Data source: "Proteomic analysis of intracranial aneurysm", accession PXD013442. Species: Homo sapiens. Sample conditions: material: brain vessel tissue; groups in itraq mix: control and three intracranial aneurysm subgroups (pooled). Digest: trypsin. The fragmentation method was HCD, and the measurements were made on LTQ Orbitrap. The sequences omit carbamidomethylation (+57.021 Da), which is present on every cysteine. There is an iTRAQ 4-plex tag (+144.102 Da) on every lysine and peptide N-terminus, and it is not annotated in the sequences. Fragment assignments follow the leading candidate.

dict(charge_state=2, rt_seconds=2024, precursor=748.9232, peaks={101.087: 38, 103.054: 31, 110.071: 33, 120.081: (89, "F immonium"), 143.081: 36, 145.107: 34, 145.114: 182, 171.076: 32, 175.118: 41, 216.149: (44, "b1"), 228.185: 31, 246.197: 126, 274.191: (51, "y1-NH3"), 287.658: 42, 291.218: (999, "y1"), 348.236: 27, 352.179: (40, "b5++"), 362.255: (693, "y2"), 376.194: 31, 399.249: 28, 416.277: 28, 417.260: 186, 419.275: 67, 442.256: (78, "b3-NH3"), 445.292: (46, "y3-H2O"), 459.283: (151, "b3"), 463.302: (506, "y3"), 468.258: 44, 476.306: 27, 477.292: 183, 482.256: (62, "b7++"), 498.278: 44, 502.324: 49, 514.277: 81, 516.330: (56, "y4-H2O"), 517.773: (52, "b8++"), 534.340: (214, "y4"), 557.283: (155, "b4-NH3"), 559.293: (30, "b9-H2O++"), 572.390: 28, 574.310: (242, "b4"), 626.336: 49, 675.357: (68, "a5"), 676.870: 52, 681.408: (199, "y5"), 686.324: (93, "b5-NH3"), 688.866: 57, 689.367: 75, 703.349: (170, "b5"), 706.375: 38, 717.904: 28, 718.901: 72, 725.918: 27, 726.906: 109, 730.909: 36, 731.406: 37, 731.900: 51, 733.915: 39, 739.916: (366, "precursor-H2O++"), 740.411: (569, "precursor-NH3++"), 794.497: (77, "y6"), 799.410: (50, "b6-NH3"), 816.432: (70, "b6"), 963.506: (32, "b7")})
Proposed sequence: ASRDEIFATAK
Assignment confidence: 0.99
PTMs: only the fixed ones; Chemical formula: C60[13C]6H109N17[15N]2O20; Calculated mass: 1495.8238 Da; Share of listed intensity explained: 71%; Bonds covered: 9 of 10; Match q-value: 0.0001; Protein's organism: Homo sapiens; Order not fixed by the main ion series: S2-R3